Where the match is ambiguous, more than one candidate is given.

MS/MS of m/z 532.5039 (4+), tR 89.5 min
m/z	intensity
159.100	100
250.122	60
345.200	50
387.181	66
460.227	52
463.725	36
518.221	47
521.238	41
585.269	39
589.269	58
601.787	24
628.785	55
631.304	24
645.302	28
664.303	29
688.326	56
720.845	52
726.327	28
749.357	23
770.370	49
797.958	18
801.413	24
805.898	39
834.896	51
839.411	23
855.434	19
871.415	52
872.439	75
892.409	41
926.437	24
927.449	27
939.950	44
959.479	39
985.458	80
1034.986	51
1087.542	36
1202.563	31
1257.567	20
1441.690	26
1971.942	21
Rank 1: TMHMLGLASQDSLHEDSVR
P(correct): 0.99
Other possibilities: nothing close
Monoisotopic mass: 2125.9885 Da; Precursor error: -0.9 ppm; Protein match: Palmitoyltransferase ZDHHC14 (Zdhhc14, Q8BQQ1); Species: Mus musculus; Measured neutral mass: 2125.986 Da; Order not shown by the fragments: T1-M2, S17-V18
What each peak is:
159.100	z1+
250.122	c2+
345.200	z3+
387.181	c3+
460.227	z4+
463.725	z8++
518.221	c4+
521.238	z9++
585.269	z10++
589.269	z5+
601.787	c11++
628.785	z11++
631.304	c5+
645.302	c12++
664.303	z12++
688.326	c6+
720.845	z13++
726.327	z6+
749.357	z14++
770.370	c14++
801.413	c7+
805.898	z15++
834.896	c15++
839.411	z7+
855.434	y7+
871.415	z16++
872.439	c8+
892.409	c16++
926.437	z8+
927.449	z8+H+
939.950	z17++
959.479	c9+
985.458	c18++
1087.542	c10+
1202.563	c11+
1257.567	z11+H+
1441.690	z13+H+

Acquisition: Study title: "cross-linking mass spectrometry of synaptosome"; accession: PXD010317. Biological source: Mus musculus. Experimental condition: run type: fraction series; strain: C57BL/6; material: hippocampus; extract: synaptosome fraction; treatment: DSSO cross-linking; fraction: SCX fraction 18. The enzyme used for digestion was trypsin. The mass spectrometer used was LTQ Orbitrap Elite, with ETD as the fragmentation method.